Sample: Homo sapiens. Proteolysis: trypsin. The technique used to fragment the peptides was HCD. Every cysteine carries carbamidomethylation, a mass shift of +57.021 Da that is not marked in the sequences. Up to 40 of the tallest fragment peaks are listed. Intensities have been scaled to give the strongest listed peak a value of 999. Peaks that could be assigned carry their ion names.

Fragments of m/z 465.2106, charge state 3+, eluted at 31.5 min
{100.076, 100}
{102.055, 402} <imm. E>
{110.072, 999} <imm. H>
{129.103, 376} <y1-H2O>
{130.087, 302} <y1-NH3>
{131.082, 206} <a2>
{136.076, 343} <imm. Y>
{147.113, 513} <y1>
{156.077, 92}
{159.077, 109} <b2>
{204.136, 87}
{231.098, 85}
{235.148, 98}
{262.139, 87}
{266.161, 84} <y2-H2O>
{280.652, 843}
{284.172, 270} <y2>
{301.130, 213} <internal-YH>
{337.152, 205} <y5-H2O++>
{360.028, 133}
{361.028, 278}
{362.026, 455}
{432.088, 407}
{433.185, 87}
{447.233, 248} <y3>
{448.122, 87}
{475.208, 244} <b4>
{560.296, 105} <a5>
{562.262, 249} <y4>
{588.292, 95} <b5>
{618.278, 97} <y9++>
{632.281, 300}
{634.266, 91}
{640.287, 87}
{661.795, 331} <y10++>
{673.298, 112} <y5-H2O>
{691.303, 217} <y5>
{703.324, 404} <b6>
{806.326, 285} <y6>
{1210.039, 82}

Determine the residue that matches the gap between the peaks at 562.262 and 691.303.
The spacing comes out at 129.041. That corresponds to glutamate (E), residue mass 129.043.

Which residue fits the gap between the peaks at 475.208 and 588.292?
They sit 113.084 apart, and that matches leucine or isoleucine (L/I) (residue mass 113.084).

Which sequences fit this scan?
1. ASRCLDEN[+0.9840]YHK (near certain, 99%)

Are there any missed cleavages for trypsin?
Number missed: 1, directly after R3.

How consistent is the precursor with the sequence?
Theory gives m/z 465.2103; the error is then +0.5 ppm.

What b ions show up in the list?
b2, b4, b5 and b6.